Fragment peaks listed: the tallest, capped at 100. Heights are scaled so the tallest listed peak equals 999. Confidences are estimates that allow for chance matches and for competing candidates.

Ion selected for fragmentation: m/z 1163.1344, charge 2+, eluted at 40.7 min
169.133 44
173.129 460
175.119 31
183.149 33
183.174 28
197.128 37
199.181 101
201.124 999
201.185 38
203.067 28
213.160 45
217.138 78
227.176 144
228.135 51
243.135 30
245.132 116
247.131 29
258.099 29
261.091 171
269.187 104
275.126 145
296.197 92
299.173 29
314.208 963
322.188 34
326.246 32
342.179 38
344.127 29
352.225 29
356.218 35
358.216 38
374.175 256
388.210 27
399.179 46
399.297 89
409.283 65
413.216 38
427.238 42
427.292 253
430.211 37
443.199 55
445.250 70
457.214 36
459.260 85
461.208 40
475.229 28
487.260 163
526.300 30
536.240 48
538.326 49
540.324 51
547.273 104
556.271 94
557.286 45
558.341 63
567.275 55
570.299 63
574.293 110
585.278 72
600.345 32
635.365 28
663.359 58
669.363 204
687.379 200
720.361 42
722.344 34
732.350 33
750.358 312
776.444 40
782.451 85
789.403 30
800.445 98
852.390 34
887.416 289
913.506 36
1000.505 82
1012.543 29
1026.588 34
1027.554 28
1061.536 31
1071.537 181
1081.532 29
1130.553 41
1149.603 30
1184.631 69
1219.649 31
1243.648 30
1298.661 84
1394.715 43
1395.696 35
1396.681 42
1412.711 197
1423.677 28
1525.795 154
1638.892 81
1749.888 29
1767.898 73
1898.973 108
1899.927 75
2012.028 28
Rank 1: TVIIMELINNIALHHGGFSVF 99%
Mods: none; Molecular formula: C108H169N27O28S; Matched intensity: 77%; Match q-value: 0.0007; Organism: Nitrospira moscoviensis; Measured neutral mass: 2324.254 Da; Order not shown by the fragments: T1-V2, H15-G16, G17-F21
Fragment matches: {"173.129": "a2+", "199.181": "internal-II-CO", "201.124": "b2+", "213.160": "internal-VI", "217.138": "internal-IM-CO", "227.176": "internal-II", "228.135": "internal-IN", "243.135": "internal-EL", "245.132": "internal-IM", "247.131": "internal-HH-CO", "261.091": "internal-ME", "275.126": "internal-HH", "296.197": "b3-H2O+", "299.173": "internal-NIA", "314.208": "b3+", "322.188": "internal-ALH", "326.246": "internal-VII", "342.179": "internal-INN", "356.218": "internal-ELI", "358.216": "internal-IIM", "374.175": "internal-IME", "388.210": "internal-LHH", "399.179": "internal-HGGF", "399.297": "a4+", "409.283": "b4-H2O+", "413.216": "internal-NNIA", "427.292": "b4+", "487.260": "internal-IIME", "540.324": "b5-H2O+", "556.271": "y5+", "558.341": "b5+", "669.363": "b6-H2O+", "687.379": "b6+", "732.350": "y7-H2O+", "750.358": "y7+", "782.451": "b7-H2O+", "800.445": "b7+", "887.416": "y8+", "1000.505": "y9+", "1071.537": "y10+", "1184.631": "y11+", "1298.661": "y12+", "1394.715": "y13-H2O+", "1395.696": "y13-NH3+", "1412.711": "y13+", "1525.795": "y14+", "1638.892": "y15+", "1749.888": "y16-H2O+", "1767.898": "y16+", "1898.973": "y17+", "2012.028": "y18+"}

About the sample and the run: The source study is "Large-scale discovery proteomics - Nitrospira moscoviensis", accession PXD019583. Organism: Nitrospira moscoviensis. The sample: strain: M-1; genome: NZ_CP011801.1; material: cells; medium: NOB mineral salts medium with nitrite; setting: membrane bioreactor, steady state; extract: membrane protein fraction (DDM solubilised). The peptides result from digestion with trypsin. MS used: Q Exactive.